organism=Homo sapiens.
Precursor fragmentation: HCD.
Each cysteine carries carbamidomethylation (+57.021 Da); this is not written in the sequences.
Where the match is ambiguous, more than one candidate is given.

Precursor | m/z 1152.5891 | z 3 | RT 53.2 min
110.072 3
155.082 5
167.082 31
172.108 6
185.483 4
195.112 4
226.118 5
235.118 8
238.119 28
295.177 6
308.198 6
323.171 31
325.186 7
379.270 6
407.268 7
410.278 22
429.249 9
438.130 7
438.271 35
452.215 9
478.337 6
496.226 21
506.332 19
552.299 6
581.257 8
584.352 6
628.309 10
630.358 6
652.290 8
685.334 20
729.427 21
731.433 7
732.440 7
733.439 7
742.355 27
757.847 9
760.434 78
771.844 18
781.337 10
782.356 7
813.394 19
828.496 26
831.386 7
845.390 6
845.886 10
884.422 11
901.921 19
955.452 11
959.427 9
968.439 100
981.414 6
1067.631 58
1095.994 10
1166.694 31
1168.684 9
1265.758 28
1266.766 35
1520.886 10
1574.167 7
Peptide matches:
  PGLGLPPGAPPLVVPSAPPQEEAEAEAAAGGPHFLD | fairly high
Modified residues: none; Chemical formula: C157H239N39O49; Calculated mass: 3454.7409 Da; Share of listed intensity explained: 67%; Bonds covered: 14 of 35; Protein match: Arrestin domain-containing protein 1 (ARRDC1, Q8N5I2); Protein's organism: Homo sapiens; Observed mass: 3454.745 Da; Order not fixed by the main ion series: P1-G2, L3-G4, P6-A9, P10-L12, P15-A17, P18-E26, P32-D36
Explained peaks: 110.072 -> H immonium, 155.082 -> b2, 195.112 -> int PP, 226.118 -> int PQ, 235.118 -> int PH, 308.198 -> int LPP, 323.171 -> int PPQ, 325.186 -> b4, 407.268 -> int PPLV, 410.278 -> a5, 438.271 -> b5, 452.215 -> int PPQE, 506.332 -> int PPLVV, 581.257 -> int PPQEE, 628.309 -> y5, 652.290 -> int PPQEEA, 685.334 -> y6, 732.440 -> a9, 742.355 -> y7, 760.434 -> b9, 813.394 -> y8, 884.422 -> y9, 955.452 -> y10, 959.427 -> y19-H2O++, 968.439 -> y19++, 1067.631 -> b12, 1095.994 -> y22++, 1166.694 -> b13, 1265.758 -> b14, 1266.766 -> b14 isotope, 1520.886 -> b17